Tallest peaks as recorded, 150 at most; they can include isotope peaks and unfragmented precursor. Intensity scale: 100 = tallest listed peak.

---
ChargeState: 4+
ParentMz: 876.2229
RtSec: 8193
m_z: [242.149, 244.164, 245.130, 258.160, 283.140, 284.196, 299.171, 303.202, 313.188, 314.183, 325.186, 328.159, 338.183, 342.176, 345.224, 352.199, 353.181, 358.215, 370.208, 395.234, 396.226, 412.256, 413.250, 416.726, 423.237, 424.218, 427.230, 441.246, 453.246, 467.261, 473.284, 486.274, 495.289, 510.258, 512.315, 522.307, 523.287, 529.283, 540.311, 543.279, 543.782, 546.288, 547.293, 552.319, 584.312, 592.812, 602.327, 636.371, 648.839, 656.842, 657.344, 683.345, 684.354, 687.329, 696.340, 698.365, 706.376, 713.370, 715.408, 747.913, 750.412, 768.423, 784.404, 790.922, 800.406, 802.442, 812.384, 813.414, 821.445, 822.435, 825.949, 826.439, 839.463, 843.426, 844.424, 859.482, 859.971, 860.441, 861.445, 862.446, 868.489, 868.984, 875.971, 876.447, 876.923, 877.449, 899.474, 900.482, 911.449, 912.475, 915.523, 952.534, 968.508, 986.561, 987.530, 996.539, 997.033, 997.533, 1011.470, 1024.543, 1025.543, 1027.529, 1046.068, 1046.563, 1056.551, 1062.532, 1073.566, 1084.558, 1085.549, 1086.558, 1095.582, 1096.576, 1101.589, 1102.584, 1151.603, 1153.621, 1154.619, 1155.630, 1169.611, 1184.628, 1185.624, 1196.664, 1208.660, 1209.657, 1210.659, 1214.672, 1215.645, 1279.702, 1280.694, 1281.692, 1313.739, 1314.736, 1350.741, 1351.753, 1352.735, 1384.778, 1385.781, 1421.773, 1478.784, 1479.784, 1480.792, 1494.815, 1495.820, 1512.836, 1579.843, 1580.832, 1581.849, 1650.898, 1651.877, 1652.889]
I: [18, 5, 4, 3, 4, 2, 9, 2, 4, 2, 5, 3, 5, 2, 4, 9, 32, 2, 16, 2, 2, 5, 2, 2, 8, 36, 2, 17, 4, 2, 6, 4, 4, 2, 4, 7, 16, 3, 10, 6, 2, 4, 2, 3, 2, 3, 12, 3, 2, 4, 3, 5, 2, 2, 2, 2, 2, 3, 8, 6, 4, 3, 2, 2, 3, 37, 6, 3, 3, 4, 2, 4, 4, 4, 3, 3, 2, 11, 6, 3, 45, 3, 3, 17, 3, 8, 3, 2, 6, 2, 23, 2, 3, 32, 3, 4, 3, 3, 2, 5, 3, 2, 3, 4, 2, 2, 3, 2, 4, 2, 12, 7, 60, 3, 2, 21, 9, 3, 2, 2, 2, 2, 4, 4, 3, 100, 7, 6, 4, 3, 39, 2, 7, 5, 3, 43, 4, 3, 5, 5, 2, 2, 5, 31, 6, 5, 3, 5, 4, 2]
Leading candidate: WVK(cam)QNFPQVQVVGGNIATGAAALALVEHGADGVK - 20%; alternatively (cam)-WVKQNFPQVQVVGGNIATGAAALALVEHGADGVK - 20%
Too few site-determining ions to place the modification firmly.
Observed mass: 3500.862 Da
Ion assignments under the best match:
  303.202 y3 +GVK
  546.288 y6 +GAD
  683.345 y7 +H
  342.176 y7++
  812.384 y8 +E
  911.449 y9 +V
  1024.543 y10 +L
  1095.582 y11 +A
  1208.660 y12 +L
  1279.702 y13 +A
  427.230 y13+++
  1350.741 y14 +A
  1421.773 y15 +A
  1478.784 y16 +G
  1579.843 y17 +T
  1650.898 y18 +A
  825.949 y18++
  996.539 y22++
  1046.068 y23++ +V
  968.508 y30+++
  713.370 b5
  860.441 b6 +F
  1085.549 b8 +PQ
  543.279 b8++
  1184.628 b9 +V
  592.812 b9++
  656.842 b10++ +Q
  706.376 b11++ +V
  987.530 y22-H2O++
  696.340 b5-NH3
  843.426 b6-NH3
  258.160 a2
  543.782 b8++ 13C
  547.293 y6 13C
  657.344 b10++ 13C
  684.354 y7 13C
  844.424 b6-NH3 13C
  861.445 b6 13C
  862.446 b6 13C2
  997.033 y22++ 13C
  997.533 y22++ 13C2
  1025.543 y10 13C
  1046.563 y23++ 13C
  1086.558 b8 13C
  1185.624 b9 13C
  1209.657 y12 13C
  1210.659 y12 13C2
  1280.694 y13 13C
  1281.692 y13 13C2
  1351.753 y14 13C
  1479.784 y16 13C
  1480.792 y16 13C2

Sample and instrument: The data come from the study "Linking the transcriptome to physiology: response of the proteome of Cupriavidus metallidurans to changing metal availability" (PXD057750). Organism of origin: Cupriavidus metallidurans CH34. Experimental condition: medium: Tris-buffered mineral salt medium with sodium gluconate. The sample was digested using trypsin. Note that the data were acquired on Orbitrap Exploris 480 with HCD fragmentation.